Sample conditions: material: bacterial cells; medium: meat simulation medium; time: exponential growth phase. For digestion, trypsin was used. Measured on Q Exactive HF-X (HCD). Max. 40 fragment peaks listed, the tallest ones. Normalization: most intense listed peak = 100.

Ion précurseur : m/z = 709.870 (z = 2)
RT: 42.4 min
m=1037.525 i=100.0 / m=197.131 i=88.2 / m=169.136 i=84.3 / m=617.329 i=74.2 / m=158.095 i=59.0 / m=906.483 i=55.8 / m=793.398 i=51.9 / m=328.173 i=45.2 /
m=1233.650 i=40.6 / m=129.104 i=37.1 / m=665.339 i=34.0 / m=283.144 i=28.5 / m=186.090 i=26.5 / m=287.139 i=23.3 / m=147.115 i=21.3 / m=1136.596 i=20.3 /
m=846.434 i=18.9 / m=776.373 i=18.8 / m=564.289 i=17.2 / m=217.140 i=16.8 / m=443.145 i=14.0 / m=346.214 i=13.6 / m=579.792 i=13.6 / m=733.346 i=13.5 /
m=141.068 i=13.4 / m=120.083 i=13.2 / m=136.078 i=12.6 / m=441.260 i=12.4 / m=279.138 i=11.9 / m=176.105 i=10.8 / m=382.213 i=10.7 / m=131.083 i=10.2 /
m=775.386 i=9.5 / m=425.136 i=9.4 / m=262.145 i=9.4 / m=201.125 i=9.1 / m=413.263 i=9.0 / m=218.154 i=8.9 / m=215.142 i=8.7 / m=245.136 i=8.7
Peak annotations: [(147.115, "y1"), (218.154, "y2"), (346.214, "y4"), (564.289, "y6"), (665.339, "y7"), (793.398, "y8"), (906.483, "y9"), (1037.525, "y10"), (1136.596, "y11"), (1233.650, "y12"), (617.329, "y12++"), (186.090, "b2"), (283.144, "b3"), (382.213, "b4"), (129.104, "y1-H2O"), (201.125, "y2-NH3"), (775.386, "y8-H2O"), (776.373, "y8-NH3"), (158.095, "a2"), (169.136, "internal-PV-CO"), (197.131, "internal-PV"), (217.140, "internal-MI-CO"), (245.136, "internal-MI"), (328.173, "internal-PVM"), (441.260, "internal-PVMI")]
Candidates: {"NAPVMIQTSMGAAK": 0.99}
PTMs: none
Molecular formula: C59H103N17O19S2
Share of listed intensity explained: 82%
Bonds covered: 10 of 13
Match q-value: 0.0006
Protein match: Class II fructose-bisphosphate aldolase (RAK27_14945, A0AAW9KCY8)
Location: 42-55
Protein's organism: Carnobacterium maltaromaticum
Neutral mass: 1417.725 Da
Stretches of unproven order: N1-A2, S9-M10, G11-A12